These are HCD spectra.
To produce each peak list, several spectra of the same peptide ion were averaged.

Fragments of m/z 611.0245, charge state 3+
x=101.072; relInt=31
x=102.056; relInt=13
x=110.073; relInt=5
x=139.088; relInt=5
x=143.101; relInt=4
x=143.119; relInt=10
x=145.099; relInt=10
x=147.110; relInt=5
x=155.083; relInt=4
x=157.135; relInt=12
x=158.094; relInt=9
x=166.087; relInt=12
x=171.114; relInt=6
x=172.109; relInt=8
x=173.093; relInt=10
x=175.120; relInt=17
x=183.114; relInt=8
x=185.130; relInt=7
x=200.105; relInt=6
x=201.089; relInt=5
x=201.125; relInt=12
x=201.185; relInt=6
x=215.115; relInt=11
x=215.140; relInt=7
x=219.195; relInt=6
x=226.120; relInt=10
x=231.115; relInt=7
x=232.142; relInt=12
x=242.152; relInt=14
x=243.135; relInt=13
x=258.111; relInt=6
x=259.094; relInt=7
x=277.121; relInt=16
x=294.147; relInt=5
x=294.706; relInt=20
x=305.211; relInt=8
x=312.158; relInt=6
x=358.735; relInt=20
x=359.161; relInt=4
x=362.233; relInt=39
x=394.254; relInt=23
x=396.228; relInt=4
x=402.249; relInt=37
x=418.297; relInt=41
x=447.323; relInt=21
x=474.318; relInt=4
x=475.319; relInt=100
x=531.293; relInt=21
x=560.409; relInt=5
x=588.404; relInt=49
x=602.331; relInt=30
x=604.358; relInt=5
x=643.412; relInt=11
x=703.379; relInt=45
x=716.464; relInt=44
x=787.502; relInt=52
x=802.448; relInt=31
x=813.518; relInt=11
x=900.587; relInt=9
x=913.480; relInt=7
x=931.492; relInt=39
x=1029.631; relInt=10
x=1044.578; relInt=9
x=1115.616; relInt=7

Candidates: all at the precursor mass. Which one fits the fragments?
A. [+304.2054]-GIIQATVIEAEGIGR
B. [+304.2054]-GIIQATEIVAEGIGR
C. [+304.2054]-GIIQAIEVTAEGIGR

C.

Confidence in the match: almost certain
Assignments:
* 475.32 = b2
* 787.50 = b5
* 588.40 = b3
* 703.38 = y7
* 716.46 = b4
* 362.23 = b1
* 931.49 = y9
* 402.25 = y4
* 101.07 = Q immonium
* 802.45 = y8
* 602.33 = y6
* 531.29 = y5
* 447.32 = a2
* 175.12 = y1
* 242.15 = int IQ
* 102.06 = E immonium
* 243.14 = int IE
* 201.13 = int VT
* 232.14 = y2
* 157.14 = int AI-CO
* 215.12 = y2-NH3
* 143.12 = int GI-CO
* 173.09 = int TA
* 1029.63 = b7
* 145.10 = int TA-CO
* 1044.58 = y10
* 158.09 = y1-NH3
* 900.59 = b6
* 305.21 = cleaved tag
* 183.11 = int VT-H2O
* 172.11 = int QA-CO
* 1115.62 = y11
* 185.13 = int AI
* 913.48 = y9-H2O
* 215.14 = int IE-CO
* 200.11 = int QA
* 171.11 = int GI
* 258.11 = int AEG
* 560.41 = a3
* 201.09 = int AE
* 359.16 = int TAEG
* 155.08 = int TA-H2O